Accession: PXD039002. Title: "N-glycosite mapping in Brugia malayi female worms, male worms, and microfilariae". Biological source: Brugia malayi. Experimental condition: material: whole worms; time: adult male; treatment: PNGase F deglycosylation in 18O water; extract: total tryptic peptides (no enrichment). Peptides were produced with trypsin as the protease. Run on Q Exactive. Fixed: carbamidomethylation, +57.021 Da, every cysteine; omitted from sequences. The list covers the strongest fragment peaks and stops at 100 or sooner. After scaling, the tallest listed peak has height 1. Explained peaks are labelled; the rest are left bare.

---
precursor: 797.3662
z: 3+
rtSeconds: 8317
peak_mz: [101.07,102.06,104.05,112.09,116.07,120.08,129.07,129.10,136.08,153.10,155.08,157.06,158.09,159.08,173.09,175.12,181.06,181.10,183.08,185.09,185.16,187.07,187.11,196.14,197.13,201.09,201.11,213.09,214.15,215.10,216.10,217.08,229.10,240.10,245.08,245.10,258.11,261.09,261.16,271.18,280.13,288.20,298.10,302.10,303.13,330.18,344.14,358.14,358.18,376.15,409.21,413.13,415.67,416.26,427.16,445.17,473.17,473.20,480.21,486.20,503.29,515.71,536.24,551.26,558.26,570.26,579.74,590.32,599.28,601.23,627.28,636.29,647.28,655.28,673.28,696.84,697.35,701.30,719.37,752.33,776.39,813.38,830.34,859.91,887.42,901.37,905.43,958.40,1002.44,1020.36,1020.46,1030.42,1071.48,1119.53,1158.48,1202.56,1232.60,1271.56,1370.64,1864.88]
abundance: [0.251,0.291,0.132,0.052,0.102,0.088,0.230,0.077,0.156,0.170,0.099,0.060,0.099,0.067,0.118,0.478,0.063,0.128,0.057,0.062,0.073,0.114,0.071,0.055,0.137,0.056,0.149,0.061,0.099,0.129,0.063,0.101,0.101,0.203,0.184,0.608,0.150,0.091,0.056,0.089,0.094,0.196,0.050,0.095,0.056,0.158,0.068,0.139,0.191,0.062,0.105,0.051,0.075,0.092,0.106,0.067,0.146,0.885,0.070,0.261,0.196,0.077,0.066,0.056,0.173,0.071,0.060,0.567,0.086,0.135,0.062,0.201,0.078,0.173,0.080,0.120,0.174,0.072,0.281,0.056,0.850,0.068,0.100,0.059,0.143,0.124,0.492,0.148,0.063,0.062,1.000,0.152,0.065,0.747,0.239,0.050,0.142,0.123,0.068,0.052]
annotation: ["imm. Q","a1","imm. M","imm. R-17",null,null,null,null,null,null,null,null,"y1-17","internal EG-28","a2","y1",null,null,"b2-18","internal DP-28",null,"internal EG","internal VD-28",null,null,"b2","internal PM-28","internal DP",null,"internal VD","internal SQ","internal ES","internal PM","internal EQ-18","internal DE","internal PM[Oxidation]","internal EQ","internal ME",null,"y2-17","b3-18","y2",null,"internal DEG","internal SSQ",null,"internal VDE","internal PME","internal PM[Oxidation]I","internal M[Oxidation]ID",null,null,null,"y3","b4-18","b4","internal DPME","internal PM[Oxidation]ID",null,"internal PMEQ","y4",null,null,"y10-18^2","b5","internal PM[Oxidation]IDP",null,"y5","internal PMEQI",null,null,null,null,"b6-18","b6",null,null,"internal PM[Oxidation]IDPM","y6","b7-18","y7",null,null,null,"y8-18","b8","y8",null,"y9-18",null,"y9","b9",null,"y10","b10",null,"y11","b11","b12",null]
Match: EAPM[Oxidation]IDPMEQIVDEGESSQIR (99%)
Mods: oxidation on M4
Elemental formula: C98H160N26O39S2
Error: -0.4 ppm
Cleavages seen: 17 of 20
Protein: UNC-52/Perlecan, putative (Bm8494, A0A4E9FES7)
Residues: 1627-1647
Protein's organism: Brugia malayi
Order not shown by the fragments: E1-A2, P3-M4, P7-M8